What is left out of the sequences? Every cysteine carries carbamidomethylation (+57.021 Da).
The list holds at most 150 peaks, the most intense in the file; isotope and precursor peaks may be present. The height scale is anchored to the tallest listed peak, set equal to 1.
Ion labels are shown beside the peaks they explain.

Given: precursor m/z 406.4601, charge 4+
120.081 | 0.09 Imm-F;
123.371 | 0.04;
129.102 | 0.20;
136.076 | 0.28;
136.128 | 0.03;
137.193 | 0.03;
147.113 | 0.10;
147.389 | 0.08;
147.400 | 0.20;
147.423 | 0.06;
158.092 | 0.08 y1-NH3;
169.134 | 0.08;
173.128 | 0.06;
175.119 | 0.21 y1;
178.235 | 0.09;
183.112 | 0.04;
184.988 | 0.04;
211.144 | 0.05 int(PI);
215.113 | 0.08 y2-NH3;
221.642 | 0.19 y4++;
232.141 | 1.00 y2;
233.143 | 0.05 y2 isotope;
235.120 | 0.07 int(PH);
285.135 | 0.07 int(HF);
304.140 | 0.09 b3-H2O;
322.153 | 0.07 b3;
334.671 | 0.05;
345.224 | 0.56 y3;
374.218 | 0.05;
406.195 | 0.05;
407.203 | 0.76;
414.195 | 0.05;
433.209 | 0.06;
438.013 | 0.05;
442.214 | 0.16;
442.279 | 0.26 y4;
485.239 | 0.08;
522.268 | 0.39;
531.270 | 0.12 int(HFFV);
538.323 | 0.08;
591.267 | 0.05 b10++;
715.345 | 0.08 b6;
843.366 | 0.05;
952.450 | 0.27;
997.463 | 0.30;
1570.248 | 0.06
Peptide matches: {"SPHFFVHTNNPIGR": "fairly confident"}
Modifications: none
Monoisotopic mass: 1621.8114 Da
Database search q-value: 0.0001

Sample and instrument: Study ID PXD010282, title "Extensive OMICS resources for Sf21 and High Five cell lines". Species in the dataset: Spodoptera frugiperda and Trichoplusia ni. The proteins underwent trypsin digestion. Charge deconvolution was applied to those fragments whose charge was readable.